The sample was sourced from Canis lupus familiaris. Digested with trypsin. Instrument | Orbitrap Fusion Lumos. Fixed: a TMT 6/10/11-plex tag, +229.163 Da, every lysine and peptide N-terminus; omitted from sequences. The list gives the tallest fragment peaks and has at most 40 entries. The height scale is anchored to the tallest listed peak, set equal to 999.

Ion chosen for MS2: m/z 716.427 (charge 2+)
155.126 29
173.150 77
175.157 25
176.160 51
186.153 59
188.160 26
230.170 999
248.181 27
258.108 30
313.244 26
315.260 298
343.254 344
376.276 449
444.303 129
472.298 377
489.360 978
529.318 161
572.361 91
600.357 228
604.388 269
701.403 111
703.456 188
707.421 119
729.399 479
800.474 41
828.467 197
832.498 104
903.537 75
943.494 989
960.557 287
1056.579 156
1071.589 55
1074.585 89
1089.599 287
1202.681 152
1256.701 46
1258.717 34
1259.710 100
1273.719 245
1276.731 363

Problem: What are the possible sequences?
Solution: LEGAEVDLK
How sure: 99%
Not ruled out: none found

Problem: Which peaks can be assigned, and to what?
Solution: 230.170: tag ion | 258.108: int(EGA) | 315.260: a1 | 343.254: b1 | 376.276: y1 | 444.303: a2 | 472.298: b2 | 489.360: y2 | 529.318: b3 | 572.361: a4 | 600.357: b4 | 604.388: y3 | 701.403: a5 | 703.456: y4 | 707.421: precursor-H2O++ | 729.399: b5 | 800.474: a6 | 828.467: b6 | 832.498: y5 | 903.537: y6 | 943.494: b7 | 960.557: y7 | 1056.579: b8 | 1071.589: y8-H2O | 1089.599: y8

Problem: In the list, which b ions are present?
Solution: b1, b2, b3, b4, b5, b6, b7 and b8.

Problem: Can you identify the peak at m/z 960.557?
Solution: Assignment for m/z 960.557: y7, i.e. the last 7 residues (GAEVDLK), charge 1+.

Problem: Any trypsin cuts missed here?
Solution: There are none.